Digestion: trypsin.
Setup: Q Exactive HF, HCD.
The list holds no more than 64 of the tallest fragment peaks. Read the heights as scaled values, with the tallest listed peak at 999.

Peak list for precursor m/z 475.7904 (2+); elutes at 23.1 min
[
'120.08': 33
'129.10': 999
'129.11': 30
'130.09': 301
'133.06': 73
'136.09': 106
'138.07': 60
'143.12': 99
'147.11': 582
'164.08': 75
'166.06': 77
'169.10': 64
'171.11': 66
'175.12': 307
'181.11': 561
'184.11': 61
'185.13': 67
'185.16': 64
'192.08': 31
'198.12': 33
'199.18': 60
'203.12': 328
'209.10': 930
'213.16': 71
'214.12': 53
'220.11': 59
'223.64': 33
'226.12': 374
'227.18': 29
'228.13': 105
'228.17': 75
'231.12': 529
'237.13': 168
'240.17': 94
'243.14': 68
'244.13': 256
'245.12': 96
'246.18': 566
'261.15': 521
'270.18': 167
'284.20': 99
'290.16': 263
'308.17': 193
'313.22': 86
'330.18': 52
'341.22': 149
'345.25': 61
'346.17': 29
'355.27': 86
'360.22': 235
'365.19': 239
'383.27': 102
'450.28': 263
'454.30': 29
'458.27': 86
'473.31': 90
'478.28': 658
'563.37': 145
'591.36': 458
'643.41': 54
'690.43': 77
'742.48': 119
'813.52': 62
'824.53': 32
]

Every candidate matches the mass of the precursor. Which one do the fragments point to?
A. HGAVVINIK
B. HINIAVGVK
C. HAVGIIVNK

Candidate C.

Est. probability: 0.99
Ions assigned:
mz,ion
129.10,y1-H2O
130.09,y1-NH3
143.12,internal AV-CO
147.11,y1
171.11,internal AV
181.11,a2
185.16,internal IV-CO
199.18,internal II-CO
209.10,b2
213.16,internal IV
214.12,internal VN
227.18,internal II
228.13,internal AVG
243.14,y2-H2O
244.13,y2-NH3
261.15,y2
270.18,internal VGI
284.20,internal GII
290.16,b3-H2O
308.17,b3
341.22,internal AVGI
360.22,y3
365.19,b4
450.28,a5
473.31,y4
478.28,b5
563.37,a6
591.36,b6
643.41,y6
690.43,b7
742.48,y7
813.52,y8